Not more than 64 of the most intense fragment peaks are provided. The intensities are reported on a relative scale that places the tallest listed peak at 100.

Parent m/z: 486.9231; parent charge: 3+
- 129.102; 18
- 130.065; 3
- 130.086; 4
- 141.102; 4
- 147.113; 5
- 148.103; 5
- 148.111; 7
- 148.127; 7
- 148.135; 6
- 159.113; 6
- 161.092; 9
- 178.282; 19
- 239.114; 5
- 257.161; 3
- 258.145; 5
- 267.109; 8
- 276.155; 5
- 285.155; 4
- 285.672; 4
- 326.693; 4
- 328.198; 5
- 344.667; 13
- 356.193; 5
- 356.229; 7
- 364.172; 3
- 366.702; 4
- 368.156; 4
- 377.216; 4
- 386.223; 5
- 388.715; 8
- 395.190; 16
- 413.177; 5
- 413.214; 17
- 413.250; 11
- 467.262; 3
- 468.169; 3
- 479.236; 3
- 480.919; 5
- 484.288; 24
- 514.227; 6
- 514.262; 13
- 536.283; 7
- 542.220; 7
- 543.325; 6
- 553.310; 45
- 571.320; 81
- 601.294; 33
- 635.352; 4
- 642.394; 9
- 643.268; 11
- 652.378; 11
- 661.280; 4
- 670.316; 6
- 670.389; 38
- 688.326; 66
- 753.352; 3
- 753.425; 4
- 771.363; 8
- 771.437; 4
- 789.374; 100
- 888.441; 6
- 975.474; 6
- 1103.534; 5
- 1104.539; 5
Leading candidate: KGAVGASVTSSTHEK (confidence 0.99)
Modifications: none; Error: +0.0 ppm; Protein: DNA-directed RNA polymerase III subunit RPC2 (POLR3B, Q9NW08); Species: Homo sapiens; Observed mass: 1457.747 Da; Residues the ladder does not order: K1-A3
Ions assigned: [(129.102, "y1-H2O"), (130.086, "y1-NH3"), (147.113, "y1"), (239.114, "TH internal"), (257.161, "b3"), (258.145, "y2-H2O"), (267.109, "HE internal"), (276.155, "y2"), (285.155, "GAVG internal"), (326.693, "b8-H2O++"), (344.667, "y6++"), (356.229, "b4"), (368.156, "THE internal"), (377.216, "b9-H2O++"), (386.223, "b9++"), (395.190, "y7++"), (413.177, "SSTH internal"), (413.214, "y3"), (413.250, "b5"), (467.262, "b6-NH3"), (479.236, "y9-H2O++"), (480.919, "precursor-H2O+++"), (484.288, "b6"), (514.262, "y4"), (543.325, "a7"), (553.310, "b7-H2O"), (571.320, "b7"), (601.294, "y5"), (642.394, "a8"), (652.378, "b8-H2O"), (670.316, "y6-H2O"), (670.389, "b8"), (688.326, "y6"), (753.425, "b9-H2O"), (771.363, "y7-H2O"), (771.437, "b9"), (789.374, "y7"), (888.441, "y8"), (975.474, "y9"), (1103.534, "y11"), (1104.539, "y11 13C")]

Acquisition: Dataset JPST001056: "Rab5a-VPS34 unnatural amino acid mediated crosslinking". Taxon: Homo sapiens. Recorded for this sample: material: SDS-PAGE gel band of crosslinked product (~126 kDa); treatment: crosslinking with Rab5a(Q79L)-GTP carrying BrCO6K at position 84; crosslinking partner: VPS34 complex II. Proteins were subjected to digestion with trypsin. Instrument used: Orbitrap Fusion Lumos.